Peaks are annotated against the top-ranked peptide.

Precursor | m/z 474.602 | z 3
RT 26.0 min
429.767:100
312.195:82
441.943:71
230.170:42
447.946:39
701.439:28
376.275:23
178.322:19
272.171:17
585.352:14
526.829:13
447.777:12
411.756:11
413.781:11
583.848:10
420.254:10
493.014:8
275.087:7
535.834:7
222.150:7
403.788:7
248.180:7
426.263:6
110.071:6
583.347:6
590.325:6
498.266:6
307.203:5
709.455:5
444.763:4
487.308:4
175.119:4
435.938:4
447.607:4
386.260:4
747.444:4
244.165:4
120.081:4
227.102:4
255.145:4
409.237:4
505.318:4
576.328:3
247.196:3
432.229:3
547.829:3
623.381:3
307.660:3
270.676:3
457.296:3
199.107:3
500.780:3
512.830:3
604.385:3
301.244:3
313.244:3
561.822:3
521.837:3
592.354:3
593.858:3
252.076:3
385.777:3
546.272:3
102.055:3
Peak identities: y1 376.275, y3 604.385, y4 701.439, b2²⁺ 222.150, b3²⁺ 270.676, b2-NH3 426.263, b4-H3PO4 623.381, b4-H3PO4²⁺ 312.195, p-H3PO4³⁺ 441.943, Imm-E 102.055, cleaved tag 230.170
Ranking:
1. (tmt)-GRPT(ph)PEVK(tmt) (90%)
Modified residues: a TMT 6/10/11-plex tag on the N-terminus, phosphorylation on T4 and a TMT 6/10/11-plex tag on K8 | Backbone bonds with an ion: 5 of 7 | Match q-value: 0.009 | Residues whose order the peaks leave open: G1-R2, E6-V7

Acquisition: The sample originates from Mus musculus. Recorded for this sample: strain: C57BL/6J; material: quadriceps muscle; extract: TiO2 phosphopeptide enrichment (acetyl-lysine flow-through); sex: female; mixed groups: young, aged, aged + Corylin, pooled reference. The peptides result from digestion with trypsin. The instrument was Orbitrap Fusion Lumos.